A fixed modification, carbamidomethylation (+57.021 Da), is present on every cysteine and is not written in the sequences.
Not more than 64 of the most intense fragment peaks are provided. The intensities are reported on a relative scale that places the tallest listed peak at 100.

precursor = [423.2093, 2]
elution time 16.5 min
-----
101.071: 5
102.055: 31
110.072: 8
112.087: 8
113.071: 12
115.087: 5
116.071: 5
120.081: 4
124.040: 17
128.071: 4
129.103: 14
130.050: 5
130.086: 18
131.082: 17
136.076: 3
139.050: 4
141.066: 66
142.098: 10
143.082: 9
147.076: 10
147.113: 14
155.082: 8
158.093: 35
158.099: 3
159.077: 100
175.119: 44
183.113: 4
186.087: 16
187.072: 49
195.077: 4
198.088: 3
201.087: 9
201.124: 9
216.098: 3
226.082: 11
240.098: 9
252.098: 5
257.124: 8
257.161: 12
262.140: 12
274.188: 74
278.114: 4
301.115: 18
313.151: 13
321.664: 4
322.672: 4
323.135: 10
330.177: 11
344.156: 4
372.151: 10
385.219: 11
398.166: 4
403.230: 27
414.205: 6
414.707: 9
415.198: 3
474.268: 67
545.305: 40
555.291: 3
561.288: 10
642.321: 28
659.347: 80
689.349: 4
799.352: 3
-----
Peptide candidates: {"GENAAEVR": 0.99}
Mods: none | Formula: C33H56N12O14 | Calculated monoisotopic mass: 844.4039 Da | Precursor mass error: +0.2 ppm | Intensity explained: 67% | Backbone bonds with an ion: 6 of 7 | Precursor neutral mass: 844.404 Da | Stretches of unproven order: G1-E2
Explained peaks: immonium E (102.055), immonium R-NH3 (112.087), internal AA-CO (115.087), internal AA (143.082), y1-NH3 (158.093), a2 (159.077), y1 (175.119), internal NA (186.087), b2 (187.072), internal AE (201.087), internal NAA (257.124), y2-NH3 (257.161), y2 (274.188), b3 (301.115), y6-NH3++ (321.664), y6++ (330.177), a4 (344.156), b4 (372.151), y3-H2O (385.219), y3 (403.230), prec-H2O++ (414.205), y4 (474.268), y5 (545.305), y6-NH3 (642.321), y6 (659.347)

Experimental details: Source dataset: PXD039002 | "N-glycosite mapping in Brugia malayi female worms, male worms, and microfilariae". The sample was sourced from Brugia malayi. The digestion used trypsin. Mass spectrometer: Q Exactive. Fragmentation method: HCD.